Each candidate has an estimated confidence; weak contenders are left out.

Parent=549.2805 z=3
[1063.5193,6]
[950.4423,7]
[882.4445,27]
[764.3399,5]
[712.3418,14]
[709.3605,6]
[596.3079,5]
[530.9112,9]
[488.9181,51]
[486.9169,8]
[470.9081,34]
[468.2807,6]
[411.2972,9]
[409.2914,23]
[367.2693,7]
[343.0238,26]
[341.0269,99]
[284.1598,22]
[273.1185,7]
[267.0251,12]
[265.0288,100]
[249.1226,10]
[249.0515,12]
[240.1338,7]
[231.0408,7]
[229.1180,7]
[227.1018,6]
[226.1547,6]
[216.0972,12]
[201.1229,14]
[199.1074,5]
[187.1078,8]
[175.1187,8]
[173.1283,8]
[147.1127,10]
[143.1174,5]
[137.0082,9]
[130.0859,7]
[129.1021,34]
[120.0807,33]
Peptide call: IDPEKLSVDSHFMK, 90%
Modified residues: none | Theoretical neutral mass: 1644.8181 Da | Mass error: +0.9 ppm | Measured neutral mass: 1644.820 Da
Peak identities: y(1)-H2O at 129.1021; imm. F at 120.0807; a(2) at 201.1229; y(1) at 147.1127; b(2) at 229.1180; y(8) at 950.4423; y(1)-NH3 at 130.0859; y(12)++ at 709.3605; y(9) at 1063.5193; y(6) at 764.3399; y(10)++ at 596.3079

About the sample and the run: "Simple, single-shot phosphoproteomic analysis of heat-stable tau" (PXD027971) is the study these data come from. Organisms in this study: Macaca mulatta and Rattus norvegicus. The sample: material: dorsolateral prefrontal cortex; time: 25.3 years of age; age group: aged; extract: heat-stable fraction, total lysate (unenriched). Digestion enzyme: trypsin. Instrument for these spectra: Q Exactive.